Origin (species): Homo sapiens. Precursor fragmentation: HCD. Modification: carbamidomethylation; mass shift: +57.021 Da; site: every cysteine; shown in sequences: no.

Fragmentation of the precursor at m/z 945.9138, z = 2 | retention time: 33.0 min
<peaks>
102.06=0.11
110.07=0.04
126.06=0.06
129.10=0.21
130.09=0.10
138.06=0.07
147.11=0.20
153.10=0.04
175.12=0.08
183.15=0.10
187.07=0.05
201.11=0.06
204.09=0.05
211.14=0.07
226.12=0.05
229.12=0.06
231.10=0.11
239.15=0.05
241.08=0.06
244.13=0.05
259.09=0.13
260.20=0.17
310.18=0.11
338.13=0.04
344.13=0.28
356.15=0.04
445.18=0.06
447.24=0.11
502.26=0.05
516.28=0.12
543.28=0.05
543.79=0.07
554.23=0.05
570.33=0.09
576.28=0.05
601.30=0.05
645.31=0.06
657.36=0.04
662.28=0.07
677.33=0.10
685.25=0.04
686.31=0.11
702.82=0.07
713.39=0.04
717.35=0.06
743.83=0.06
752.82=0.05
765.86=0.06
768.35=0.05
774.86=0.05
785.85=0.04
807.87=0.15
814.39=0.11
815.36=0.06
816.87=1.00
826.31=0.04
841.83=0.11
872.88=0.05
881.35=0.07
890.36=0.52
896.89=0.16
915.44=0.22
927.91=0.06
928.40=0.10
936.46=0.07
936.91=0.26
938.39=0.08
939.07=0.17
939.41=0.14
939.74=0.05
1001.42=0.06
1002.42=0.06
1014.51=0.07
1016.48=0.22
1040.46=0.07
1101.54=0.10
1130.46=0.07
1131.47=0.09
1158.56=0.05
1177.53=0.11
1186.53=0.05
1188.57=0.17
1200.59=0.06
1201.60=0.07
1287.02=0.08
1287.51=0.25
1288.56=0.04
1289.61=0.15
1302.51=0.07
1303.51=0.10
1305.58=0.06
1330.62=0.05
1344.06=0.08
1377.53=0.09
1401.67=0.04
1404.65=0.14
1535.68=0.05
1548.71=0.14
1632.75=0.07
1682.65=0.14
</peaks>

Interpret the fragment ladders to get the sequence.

The precursor at m/z 945.9138 with charge 2+ has a neutral mass of 1889.813 Da.

y series, read from the C-terminus, starting from water plus a proton (19.018):
y1 147.11: +128.09 = K
y2 310.18: +163.07 = Y
y3 447.24: +137.06 = H
y4 576.28: +129.04 = E
y5 677.33: +101.05 = T
y6 814.39: +137.06 = H
y7 915.44: +101.05 = T
y8 1014.51: +99.07 = V
y9 1101.54: +87.03 = S
y10 1188.57: +87.03 = S
y11 1289.61: +101.04 = T
y12 1404.65: +115.04 = D
y13 1535.68: +131.03 = M
y14 1632.75: +97.07 = P
What is left from the last y ion to MH+: 258.07 = possibly E + E

For the b series, read from the N-terminus and start from a proton (1.007):
b2 259.09: +258.08 = possibly E + E
b3 356.15: +97.06 = P

What the steps support is {258.08}PMDTSSVTHTEHYK; they leave the rest open.

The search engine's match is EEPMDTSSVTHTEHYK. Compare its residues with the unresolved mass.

The gap of 258.08 is EE, calculated 258.085.
Total: 1889.810 Da calculated, 1889.813 Da from the precursor.

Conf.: 99%
Annotated peaks: [(816.87, "y14^2+"), (344.13, "PMD internal"), (936.91, "p-18^2+"), (915.44, "y7"), (129.10, "y1-18"), (147.11, "y1"), (1188.57, "y10"), (1289.61, "y11"), (807.87, "y14-18^2+"), (1404.65, "y12"), (259.09, "b2"), (102.06, "a1"), (310.18, "y2"), (447.24, "y3"), (231.10, "a2"), (814.39, "y6"), (130.09, "y1-17"), (1101.54, "y9"), (677.33, "y5"), (1632.75, "y14"), (1014.51, "y8"), (702.82, "y12^2+"), (241.08, "b2-18"), (445.18, "PMDT internal"), (645.31, "y11^2+"), (768.35, "y13^2+"), (1535.68, "y13"), (872.88, "y15-17^2+"), (576.28, "y4"), (338.13, "b3-18"), (110.07, "H immonium"), (356.15, "b3"), (685.25, "b6-18")]
Probably mixed in: VREEGDEEGEGDEAEDEEQRGPELK (3+), giving y2 260.20, b6 686.31, b7 815.36, b9 1001.42, b10 1130.46, y10 1200.59, b12 1302.51